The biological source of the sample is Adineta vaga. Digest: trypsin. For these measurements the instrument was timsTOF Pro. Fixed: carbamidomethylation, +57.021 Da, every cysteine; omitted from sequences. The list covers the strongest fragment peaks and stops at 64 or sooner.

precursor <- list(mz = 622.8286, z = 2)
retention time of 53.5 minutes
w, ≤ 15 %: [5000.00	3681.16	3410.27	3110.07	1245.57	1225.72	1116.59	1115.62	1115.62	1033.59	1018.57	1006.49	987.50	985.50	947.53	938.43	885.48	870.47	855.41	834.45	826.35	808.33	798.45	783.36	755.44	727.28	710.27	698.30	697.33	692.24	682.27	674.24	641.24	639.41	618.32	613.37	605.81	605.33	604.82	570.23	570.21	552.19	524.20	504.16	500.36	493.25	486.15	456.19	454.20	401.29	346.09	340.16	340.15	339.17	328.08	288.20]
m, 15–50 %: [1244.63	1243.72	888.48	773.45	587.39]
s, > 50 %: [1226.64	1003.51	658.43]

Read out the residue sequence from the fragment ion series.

Neutral precursor mass: 1243.643 Da, from m/z 622.8286 at charge 2+.

y fragments, read from the C-terminus, starting with one water and one proton (19.018):
y2 288.20: +269.18 = a gap that may be L/I + R (this step gives no order)
y3 401.29: +113.09 = L/I
y4 500.36: +99.07 = V
y5 587.39: +87.03 = S
y6 658.43: +71.04 = A
y7 773.45: +115.02 = D
y8 888.48: +115.03 = D
y9 1003.51: +115.03 = D
y10 1116.59: +113.08 = L/I
Step from the final y ion to the whole peptide (MH+): 128.06 = Q

So far the sequence reads QLDDDASVL<gap 269.18>, with masses in place of the unread parts. Leu and Ile weigh the same, so both are written L.

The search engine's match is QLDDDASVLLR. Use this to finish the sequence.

269.18 Da is LR, whose residues add up to 269.185.
The peptide's calculated mass is 1243.641 Da.

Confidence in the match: high, 99%
Peak annotations:
y2 288.20
b3-H2O 339.17
b3-NH3 340.15
DDD internal 346.09
y3 401.29
b4-H2O 454.20
y9-H2O++ 493.25
y4 500.36
b5-NH3 570.21
y5 587.39
b6-NH3 641.24
y6 658.43
y7-H2O 755.44
y7 773.45
b8-H2O 826.35
y8-H2O 870.47
y8 888.48
y9-H2O 985.50
y9 1003.51
y10 1116.59